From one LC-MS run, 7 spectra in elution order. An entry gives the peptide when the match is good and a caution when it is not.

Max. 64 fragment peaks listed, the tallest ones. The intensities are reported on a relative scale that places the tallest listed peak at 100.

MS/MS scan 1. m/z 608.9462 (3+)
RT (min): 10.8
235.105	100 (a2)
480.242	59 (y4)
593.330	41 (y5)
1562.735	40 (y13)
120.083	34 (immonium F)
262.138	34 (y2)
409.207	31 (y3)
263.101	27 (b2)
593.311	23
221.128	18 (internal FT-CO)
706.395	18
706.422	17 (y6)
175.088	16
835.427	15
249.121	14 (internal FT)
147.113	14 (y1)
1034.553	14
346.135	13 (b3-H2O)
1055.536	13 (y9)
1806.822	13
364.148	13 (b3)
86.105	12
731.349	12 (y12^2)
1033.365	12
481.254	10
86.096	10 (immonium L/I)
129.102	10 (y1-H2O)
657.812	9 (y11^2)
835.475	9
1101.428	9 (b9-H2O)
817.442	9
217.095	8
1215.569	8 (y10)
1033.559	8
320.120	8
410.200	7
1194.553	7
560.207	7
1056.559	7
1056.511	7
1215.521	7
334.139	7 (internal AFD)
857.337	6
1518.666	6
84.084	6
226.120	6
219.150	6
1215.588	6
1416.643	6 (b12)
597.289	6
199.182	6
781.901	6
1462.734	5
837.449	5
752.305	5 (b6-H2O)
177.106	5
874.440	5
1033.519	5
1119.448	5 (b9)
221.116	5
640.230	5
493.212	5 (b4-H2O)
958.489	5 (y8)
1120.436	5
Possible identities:
1. DFTFVC(cam)PTEIIAFDK + a sodium ion in place of a proton (+21.982 Da) (site open) - 90%
Source protein: Alkyl hydroperoxide reductase C (ahpC, P21762)
Species: Helicobacter pylori

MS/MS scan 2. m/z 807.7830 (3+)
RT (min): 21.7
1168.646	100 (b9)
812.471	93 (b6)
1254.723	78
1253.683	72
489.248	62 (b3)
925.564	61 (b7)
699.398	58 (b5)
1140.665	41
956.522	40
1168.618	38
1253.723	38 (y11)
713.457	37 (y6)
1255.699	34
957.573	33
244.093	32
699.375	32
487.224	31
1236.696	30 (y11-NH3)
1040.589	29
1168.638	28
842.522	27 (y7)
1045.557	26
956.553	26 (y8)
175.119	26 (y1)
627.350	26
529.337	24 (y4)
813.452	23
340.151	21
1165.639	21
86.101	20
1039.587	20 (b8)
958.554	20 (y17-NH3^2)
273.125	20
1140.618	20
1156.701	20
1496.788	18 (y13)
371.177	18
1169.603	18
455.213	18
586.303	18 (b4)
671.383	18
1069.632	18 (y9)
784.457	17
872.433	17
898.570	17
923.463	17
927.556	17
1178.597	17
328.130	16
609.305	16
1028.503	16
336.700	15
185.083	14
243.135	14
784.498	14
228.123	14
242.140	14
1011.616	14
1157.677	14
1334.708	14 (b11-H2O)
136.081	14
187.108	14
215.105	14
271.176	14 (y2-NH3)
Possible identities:
1. (cam)-RFQPILLNEPSINEALQILR - 70%
2. other - 30%

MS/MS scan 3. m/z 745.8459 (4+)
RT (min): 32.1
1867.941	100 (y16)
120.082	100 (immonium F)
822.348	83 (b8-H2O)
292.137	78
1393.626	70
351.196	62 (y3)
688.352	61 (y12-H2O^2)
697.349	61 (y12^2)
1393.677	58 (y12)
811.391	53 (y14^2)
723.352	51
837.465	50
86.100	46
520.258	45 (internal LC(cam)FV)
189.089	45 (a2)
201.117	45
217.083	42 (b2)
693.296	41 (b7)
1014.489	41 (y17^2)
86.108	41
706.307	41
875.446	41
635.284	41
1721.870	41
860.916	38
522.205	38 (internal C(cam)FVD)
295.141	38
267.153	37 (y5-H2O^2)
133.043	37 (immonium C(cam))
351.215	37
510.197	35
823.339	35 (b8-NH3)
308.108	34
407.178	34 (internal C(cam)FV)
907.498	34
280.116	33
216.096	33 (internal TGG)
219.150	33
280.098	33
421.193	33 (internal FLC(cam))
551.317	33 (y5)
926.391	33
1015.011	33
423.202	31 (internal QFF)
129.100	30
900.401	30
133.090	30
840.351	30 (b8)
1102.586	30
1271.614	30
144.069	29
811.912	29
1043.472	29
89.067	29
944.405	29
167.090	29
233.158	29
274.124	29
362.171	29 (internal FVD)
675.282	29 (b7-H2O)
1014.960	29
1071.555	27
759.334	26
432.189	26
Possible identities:
1. DTGGSQFFLC(cam)FVDLPHLDGEH(cam)TVFGK - 15%
2. DTGGSQFFLC(cam)FVDLPH(cam)LDGEHTVFGK - 15%
3. other - 70%
The site of the modification is ambiguous.

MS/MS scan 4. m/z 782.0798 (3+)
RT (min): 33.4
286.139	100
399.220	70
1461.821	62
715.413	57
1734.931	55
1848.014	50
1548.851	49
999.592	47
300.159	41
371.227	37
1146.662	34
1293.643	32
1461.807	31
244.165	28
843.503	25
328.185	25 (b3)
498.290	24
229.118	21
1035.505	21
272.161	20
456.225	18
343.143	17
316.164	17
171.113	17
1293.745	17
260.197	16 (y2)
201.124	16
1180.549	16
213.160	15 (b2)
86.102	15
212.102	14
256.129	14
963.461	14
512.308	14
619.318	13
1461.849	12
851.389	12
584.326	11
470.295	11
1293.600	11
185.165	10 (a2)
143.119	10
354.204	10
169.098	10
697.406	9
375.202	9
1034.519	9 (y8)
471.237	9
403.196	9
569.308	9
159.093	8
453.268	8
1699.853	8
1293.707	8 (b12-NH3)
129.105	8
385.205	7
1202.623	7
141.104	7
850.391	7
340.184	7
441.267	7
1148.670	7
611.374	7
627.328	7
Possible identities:
1. VLDELTLARADLEM(cam)QIESLK - 20%
2. VLDELTLARADLE(cam)MQIESLK - 5%
3. VLDELTLARADLEMQIE(cam)SLK - 5%
4. other - 70%
The site of the modification is ambiguous.

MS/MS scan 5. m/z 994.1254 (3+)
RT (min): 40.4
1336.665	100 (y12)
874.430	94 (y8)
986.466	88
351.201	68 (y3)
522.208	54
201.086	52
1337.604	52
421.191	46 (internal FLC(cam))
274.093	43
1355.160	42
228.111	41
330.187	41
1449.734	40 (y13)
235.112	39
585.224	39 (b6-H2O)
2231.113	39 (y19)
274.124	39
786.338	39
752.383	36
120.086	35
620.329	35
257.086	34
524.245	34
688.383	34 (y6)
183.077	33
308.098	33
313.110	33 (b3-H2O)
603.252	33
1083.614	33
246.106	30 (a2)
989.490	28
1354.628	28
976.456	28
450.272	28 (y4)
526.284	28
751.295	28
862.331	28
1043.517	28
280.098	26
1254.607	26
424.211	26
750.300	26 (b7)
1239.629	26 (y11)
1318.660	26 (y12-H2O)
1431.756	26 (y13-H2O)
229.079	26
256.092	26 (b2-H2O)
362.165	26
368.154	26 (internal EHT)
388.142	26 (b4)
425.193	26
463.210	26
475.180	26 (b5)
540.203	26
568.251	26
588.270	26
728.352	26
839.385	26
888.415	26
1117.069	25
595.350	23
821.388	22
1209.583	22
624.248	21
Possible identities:
1. (cam)-DTGGSQFFLC(cam)FVDLPHLDGEHTVFGK - 35%
2. other - 65%

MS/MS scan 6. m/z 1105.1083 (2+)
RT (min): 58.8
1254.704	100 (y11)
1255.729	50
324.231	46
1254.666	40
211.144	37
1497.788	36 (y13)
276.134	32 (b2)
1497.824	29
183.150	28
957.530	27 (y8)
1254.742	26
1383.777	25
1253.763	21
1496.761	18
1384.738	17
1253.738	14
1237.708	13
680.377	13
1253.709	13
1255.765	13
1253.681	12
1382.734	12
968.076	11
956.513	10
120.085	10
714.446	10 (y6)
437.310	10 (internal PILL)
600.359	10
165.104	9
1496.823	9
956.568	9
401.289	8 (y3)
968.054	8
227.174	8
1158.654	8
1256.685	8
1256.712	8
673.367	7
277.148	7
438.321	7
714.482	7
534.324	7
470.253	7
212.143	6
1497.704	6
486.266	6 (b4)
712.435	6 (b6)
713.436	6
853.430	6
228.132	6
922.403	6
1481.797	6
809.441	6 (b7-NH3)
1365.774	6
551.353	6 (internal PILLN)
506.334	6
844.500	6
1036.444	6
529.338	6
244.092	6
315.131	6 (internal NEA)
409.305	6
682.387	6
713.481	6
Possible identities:
1. FQPILLNEPSINEALQ(deam)ILR - 20%
2. FQPILLNEPSIN(deam)EALQILR - 15%
3. other - 65%
The site of the modification is ambiguous.

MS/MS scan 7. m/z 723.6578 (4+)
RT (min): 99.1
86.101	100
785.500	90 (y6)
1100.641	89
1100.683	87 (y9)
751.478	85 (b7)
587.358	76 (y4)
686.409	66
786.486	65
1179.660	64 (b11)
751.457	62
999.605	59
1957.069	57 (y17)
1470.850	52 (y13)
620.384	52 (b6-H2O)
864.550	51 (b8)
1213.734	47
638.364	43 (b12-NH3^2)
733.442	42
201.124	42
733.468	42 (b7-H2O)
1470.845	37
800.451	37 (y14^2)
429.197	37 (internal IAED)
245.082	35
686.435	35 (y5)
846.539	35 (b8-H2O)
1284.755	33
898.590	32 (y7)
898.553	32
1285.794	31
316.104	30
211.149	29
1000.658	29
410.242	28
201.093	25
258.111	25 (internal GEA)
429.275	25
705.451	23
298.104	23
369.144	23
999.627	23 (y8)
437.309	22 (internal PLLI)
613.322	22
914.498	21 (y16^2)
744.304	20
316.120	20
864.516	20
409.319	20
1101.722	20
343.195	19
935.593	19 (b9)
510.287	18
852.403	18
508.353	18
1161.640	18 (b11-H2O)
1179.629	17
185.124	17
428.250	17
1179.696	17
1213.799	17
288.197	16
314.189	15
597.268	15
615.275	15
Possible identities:
1. EGKPLLIIAEDIEGEALTTLVVNK(cam)LR - 70%
2. other - 30%

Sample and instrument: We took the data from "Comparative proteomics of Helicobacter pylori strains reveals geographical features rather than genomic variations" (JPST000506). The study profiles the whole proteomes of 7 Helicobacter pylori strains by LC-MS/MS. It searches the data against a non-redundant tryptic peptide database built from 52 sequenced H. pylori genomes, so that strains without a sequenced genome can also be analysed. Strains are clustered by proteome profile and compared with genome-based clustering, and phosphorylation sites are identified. Sample details: organism: Helicobacter pylori. Cleavage enzyme: trypsin.